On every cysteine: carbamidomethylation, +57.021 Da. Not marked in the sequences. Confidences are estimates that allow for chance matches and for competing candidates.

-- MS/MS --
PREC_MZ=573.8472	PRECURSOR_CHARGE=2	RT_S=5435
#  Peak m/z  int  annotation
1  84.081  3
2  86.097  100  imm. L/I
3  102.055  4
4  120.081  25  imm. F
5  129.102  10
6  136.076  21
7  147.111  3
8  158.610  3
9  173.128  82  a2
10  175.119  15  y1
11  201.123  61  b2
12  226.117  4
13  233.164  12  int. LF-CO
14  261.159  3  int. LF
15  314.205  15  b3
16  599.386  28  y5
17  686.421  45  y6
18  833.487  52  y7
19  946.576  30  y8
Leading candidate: SLLFSPLTIR (confidence 0.65); else SILFSPLTIR (confidence 0.30)
Measured neutral mass: 1145.680 Da

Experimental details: The sample was obtained from Microbacterium sp. Sample conditions: strain: HG3. The digestion used trypsin. Data acquired on Q Exactive HF.